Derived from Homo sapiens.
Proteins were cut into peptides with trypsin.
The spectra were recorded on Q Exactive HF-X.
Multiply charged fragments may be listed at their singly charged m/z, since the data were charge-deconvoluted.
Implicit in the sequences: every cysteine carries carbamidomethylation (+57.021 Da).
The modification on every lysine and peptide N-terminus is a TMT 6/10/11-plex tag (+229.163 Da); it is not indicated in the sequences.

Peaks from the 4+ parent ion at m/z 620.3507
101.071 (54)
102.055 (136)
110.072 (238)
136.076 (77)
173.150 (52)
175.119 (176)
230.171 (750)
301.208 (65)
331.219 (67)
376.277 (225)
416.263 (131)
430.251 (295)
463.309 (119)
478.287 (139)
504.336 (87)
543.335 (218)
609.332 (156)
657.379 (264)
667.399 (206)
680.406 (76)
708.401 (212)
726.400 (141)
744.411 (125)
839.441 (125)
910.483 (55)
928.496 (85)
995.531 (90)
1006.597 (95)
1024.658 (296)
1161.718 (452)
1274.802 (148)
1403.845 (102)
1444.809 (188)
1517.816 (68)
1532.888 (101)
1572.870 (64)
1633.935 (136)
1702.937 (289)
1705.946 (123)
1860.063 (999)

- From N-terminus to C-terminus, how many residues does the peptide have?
  It contains 15 residues.

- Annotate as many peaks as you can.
  376.28 = y1; 504.34 = y2; 667.40 = y3; 1024.66 = y4; 1161.72 = y5; 1274.80 = y6; 1403.85 = y7; 1532.89 = y8; 1633.94 = y9; 301.21 = b1; 430.25 = b2; 543.34 = b3; 657.38 = b4; 744.41 = b5; 726.40 = b5-H2O; 928.50 = b7-H2O; 101.07 = immonium Q; 102.06 = immonium E; 110.07 = immonium H; 136.08 = immonium Y; 230.17 = intact tag

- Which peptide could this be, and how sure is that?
  AELNSTTEELHKYQK, very high

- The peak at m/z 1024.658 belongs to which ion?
  Peak m/z 1024.658 -> y4: the last 4 residues (KYQK), charge 1+.